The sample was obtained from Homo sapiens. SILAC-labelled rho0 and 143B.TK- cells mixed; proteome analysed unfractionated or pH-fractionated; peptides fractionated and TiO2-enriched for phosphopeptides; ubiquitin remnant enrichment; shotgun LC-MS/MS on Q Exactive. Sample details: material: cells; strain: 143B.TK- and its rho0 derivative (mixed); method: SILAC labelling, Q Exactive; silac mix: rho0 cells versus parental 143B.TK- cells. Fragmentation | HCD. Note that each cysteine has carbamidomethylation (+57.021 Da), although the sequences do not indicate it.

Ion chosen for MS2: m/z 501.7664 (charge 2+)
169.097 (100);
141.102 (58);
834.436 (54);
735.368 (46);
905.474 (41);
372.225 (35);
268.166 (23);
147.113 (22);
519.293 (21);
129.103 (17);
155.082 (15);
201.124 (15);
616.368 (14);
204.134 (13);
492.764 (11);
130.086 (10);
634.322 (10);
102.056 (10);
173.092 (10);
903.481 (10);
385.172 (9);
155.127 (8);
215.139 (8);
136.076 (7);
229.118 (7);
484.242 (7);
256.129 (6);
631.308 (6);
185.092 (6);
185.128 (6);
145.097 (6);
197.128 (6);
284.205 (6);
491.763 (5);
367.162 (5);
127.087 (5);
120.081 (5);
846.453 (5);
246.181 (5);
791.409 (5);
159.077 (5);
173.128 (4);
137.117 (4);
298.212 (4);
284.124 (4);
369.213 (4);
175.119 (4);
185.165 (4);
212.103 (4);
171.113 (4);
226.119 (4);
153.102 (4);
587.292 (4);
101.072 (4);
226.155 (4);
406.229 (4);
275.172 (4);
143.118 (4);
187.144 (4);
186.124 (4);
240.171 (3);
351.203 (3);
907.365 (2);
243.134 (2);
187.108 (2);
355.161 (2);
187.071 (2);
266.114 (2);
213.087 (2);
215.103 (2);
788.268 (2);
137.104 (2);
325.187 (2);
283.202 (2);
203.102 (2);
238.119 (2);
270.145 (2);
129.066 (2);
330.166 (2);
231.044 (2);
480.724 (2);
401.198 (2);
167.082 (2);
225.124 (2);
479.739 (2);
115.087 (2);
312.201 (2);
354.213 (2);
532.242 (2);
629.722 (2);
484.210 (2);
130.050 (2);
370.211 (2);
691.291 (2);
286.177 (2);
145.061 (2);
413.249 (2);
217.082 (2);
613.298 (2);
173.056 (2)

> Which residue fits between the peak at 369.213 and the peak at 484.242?
Peak-to-peak difference 115.029; matches aspartate (D), residue mass 115.027.

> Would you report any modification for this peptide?
The answer is no.

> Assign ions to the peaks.
101.07	AG-CO internal
120.08	Imm-F
129.07	AG internal
129.10	y1-H2O+
130.09	y1-NH3+
141.10	a2+
143.12	AV-CO internal
147.11	y1+
169.10	b2+
171.11	AV internal
173.13	VT-CO internal
186.12	y2-H2O+
187.11	y2-NH3+
201.12	VT internal
204.13	y2+
217.08	TD internal
226.12	PAG internal
240.17	a3+
268.17	b3+
275.17	y3+
351.20	b4-H2O+
354.21	y4-H2O+
369.21	b4+
372.23	y4+
484.24	b5+
492.76	p-H2O++
519.29	y5+
613.30	b6-H2O+
631.31	b6+
634.32	y6+
735.37	y7+
834.44	y8+
905.47	y9+

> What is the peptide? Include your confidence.
PAVTDFPAGK - 99%

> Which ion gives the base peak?
m/z 169.097 is labelled b2+, which refers to the first 2 residues (PA), charge 1+.

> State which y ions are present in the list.
y1, y2, y3, y4, y5, y6, y7, y8 and y9.

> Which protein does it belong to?
Zinc finger protein 346 (ZNF346, Q9UL40), residues 228 to 237.

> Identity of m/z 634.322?
The peak at m/z 634.322 is assigned to y6+, which represents the last 6 residues (DFPAGK), charge 1+.